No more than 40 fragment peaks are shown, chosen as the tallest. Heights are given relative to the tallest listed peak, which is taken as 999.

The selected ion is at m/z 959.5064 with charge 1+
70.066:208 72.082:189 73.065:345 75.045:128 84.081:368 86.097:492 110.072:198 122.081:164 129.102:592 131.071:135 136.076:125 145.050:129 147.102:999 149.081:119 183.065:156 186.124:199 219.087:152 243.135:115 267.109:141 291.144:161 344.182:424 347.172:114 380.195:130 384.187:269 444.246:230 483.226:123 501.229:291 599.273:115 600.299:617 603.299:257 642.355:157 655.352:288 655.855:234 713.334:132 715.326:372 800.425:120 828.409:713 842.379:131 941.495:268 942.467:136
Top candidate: DALSNVDLL (prob. 75%); GEGKEVDIL (prob. 10%)
Precursor neutral mass: 958.499 Da
Annotation (top candidate):
72.082 imm(V)
86.097 imm(L/I)
483.226 b5-H2O
501.229 b5
600.299 b6
642.355 y6-H2O
715.326 b7
828.409 b8
941.495 precursor-H2O
942.467 precursor-NH3

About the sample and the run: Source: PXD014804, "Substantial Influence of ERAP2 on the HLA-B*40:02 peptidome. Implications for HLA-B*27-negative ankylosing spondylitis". The sample was prepared from Homo sapiens. Conditions of this sample: strain: HMy2.C1R transfected with HLA-B*40:02; material: B lymphoblastoid cells; extract: HLA class I-bound peptides (W6/32 immunoaffinity, acid elution). These peptides were analyzed without prior protease digestion. Tandem mass spectra were obtained on Q Exactive by means of HCD fragmentation.